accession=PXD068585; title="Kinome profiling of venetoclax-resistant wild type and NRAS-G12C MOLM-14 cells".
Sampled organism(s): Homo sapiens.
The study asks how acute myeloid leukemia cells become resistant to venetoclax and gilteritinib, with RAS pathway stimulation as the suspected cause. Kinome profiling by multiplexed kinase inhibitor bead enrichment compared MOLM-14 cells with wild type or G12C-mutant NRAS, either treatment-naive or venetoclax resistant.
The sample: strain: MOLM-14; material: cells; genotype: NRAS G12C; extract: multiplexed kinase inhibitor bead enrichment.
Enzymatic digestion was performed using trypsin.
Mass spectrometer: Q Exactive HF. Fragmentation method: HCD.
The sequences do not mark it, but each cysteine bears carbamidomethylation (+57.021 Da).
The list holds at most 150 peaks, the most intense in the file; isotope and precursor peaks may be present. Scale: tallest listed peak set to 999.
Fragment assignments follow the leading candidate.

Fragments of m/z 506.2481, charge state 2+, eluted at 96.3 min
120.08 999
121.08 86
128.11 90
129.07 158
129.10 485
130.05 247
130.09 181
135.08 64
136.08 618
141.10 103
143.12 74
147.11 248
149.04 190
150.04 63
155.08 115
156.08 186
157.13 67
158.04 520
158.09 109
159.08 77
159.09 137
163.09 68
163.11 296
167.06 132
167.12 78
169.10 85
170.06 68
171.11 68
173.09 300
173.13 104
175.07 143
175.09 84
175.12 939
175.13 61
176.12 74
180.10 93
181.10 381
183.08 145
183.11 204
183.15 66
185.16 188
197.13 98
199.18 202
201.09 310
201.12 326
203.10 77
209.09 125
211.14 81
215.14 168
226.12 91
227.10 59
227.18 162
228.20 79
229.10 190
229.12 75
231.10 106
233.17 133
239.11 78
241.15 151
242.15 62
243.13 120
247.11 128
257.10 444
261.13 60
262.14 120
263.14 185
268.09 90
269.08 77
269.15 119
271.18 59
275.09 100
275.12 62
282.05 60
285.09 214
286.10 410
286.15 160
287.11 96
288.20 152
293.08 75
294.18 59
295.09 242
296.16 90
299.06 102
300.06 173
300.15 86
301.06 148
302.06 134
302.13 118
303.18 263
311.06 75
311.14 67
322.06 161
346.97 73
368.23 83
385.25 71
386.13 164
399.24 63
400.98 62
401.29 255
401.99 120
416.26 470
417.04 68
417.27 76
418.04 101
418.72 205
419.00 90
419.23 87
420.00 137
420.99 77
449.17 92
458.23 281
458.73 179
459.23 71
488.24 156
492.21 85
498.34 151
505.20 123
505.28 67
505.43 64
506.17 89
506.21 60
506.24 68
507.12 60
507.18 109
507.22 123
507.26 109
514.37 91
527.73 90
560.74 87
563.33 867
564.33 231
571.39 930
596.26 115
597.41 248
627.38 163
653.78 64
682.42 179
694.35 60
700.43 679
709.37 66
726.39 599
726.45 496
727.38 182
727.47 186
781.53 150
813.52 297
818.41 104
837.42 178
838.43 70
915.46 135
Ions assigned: 175.12 y1 +R, 303.18 y2 +Q, 416.26 y3 +L, 563.33 y4 +F, 726.39 y5 +Y, 158.04 b1 +[Acetyl]-D, 286.10 b2 +Q, 449.17 b3 +Y, 158.09 y1-NH3, 286.15 y2-NH3, 399.24 y3-NH3, 709.37 y5-NH3, 837.42 y6-NH3, 268.09 b2-H2O, 269.08 b2-NH3, 130.05 a1, 120.08 Imm-F, 136.08 Imm-Y, 121.08 Imm-F iso1, 176.12 y1 iso1, 287.11 b2 iso1, 417.27 y3 iso1, 564.33 y4 iso1, 838.43 y6-NH3 iso1
What it could be: {"[Acetyl]-DQYFLQR": "90%"}
Monoisotopic mass: 1010.4821 Da | Residues the ladder does not order: none